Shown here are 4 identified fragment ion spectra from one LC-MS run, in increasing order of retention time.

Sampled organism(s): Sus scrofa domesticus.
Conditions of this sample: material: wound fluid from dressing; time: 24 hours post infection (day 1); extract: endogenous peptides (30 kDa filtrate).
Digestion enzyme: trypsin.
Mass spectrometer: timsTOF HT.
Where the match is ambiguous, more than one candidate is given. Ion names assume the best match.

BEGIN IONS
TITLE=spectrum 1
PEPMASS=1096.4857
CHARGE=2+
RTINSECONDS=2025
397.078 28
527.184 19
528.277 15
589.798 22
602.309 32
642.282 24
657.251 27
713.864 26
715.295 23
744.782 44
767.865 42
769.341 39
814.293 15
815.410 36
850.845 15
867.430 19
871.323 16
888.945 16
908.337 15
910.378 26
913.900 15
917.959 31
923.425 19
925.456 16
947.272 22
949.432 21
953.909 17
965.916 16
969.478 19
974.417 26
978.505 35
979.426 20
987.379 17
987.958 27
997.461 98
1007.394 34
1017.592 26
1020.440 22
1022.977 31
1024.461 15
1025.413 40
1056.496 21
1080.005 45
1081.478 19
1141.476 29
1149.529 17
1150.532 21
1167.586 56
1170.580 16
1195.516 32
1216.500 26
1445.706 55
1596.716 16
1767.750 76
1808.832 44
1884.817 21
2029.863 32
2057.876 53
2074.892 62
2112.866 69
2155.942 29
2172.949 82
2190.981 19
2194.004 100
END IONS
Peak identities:
* 910.38 = y8+
* 1025.41 = y9+ +D
* 1195.52 = y11+ +GL
* 769.34 = b7+
* 997.46 = b9+ +DL
* 1167.59 = b11+ +GL
* 1596.72 = b15+
* 2074.89 = b19+
* 1007.39 = y9-H2O+
* 1150.53 = b11-NH3+
* 2057.88 = b19-NH3+
* 657.25 = internal PSDNQD
ID: NLPSDNQDLGLDGQEDDFTV (strong, 90%)
Chemical formula: C91H138N24O39; Monoisotopic mass: 2190.9553 Da; Taxon: Sus scrofa

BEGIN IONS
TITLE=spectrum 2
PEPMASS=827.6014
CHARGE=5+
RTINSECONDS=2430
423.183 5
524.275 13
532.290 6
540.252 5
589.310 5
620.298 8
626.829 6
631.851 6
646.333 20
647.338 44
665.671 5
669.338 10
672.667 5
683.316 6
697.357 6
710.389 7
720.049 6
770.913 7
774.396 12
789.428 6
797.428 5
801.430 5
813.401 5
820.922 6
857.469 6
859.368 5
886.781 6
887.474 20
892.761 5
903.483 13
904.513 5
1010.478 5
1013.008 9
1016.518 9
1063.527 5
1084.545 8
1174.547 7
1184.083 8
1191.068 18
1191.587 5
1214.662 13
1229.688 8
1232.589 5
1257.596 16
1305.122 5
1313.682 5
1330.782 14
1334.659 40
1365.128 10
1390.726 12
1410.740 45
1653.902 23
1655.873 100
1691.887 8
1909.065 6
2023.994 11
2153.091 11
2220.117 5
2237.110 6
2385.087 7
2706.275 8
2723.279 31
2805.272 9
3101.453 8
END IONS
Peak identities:
* 532.29 = y4+
* 589.31 = y5+ +G
* 646.33 = y6+ +G
* 774.40 = y7+ +Q
* 887.47 = y8+ +L
* 1016.52 = y9+ +E
* 1313.68 = y12+ +PTV
* 1410.74 = y13+ +P
* 2385.09 = y22+
* 2237.11 = b23+
* 1305.12 = b26++ +EEN
* 710.39 = y7-CH4SO+
* 697.36 = y13-NH3++
* 1232.59 = y23-H2O++
* 423.18 = b4-H2O+
* 2706.28 = b27-H2O+
* 3101.45 = b31-NH3+
ID: (+42.01)-AETPGTGAAFGGRRALPPNTSNAEENDPPTVELQGGLM(+15.99)PR (strong, 90%)
Chemical formula: C174H277N53O62S; Monoisotopic mass: 4132.9872 Da; Taxon: Sus scrofa

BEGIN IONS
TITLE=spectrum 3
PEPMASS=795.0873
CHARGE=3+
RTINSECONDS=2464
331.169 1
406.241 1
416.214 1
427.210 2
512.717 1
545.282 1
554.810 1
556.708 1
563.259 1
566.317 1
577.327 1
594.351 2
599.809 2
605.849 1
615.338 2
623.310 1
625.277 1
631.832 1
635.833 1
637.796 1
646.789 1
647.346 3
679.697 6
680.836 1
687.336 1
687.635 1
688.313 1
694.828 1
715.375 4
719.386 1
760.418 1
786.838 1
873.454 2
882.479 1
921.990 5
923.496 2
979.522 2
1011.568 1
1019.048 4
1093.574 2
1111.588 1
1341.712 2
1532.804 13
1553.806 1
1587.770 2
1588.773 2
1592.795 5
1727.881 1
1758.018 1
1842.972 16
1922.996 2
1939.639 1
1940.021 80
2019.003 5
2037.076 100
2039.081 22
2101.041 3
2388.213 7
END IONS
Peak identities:
* 1532.80 = y14+
* 873.45 = y16++ +NV
* 1842.97 = y17+ +P
* 921.99 = y17++
* 1940.02 = y18+ +P
* 2037.08 = y19+ +P
* 1019.05 = y19++
* 679.70 = y19+++
* 1923.00 = y18-NH3+
ID: QAFPPPNVPGPRFPPPNFPGPR (strong, 90%)
Chemical formula: C114H163N31O26; Monoisotopic mass: 2382.2386 Da; Taxon: Sus scrofa

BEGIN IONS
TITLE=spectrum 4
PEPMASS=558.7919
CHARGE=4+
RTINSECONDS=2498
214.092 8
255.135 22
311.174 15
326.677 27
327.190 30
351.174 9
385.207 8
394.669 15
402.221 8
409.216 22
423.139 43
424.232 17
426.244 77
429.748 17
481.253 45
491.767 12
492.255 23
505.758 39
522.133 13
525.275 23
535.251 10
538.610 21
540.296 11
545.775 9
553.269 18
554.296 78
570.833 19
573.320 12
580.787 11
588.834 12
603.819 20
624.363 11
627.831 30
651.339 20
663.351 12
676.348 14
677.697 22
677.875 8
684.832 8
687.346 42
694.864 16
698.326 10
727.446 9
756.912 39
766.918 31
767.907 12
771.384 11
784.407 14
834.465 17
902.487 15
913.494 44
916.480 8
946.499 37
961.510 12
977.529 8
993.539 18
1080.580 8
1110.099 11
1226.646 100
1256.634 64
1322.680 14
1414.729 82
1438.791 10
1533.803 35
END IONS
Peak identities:
* 426.24 = y4+
* 573.32 = y5+ +F
* 687.35 = y6+ +N
* 784.41 = y7+ +P
* 766.92 = y14++
* 663.35 = y18+++
* 553.27 = b5+
* 554.30 = b10++
* 627.83 = b11++ +F
* 676.35 = b12++ +P
* 409.22 = y4-NH3+
* 481.25 = y9-NH3++
* 545.78 = b10-NH3++
ID: FPPPNFPGPRFPPPNFPGPR (very strong, 99%)
Chemical formula: C110H150N28O23; Monoisotopic mass: 2231.1429 Da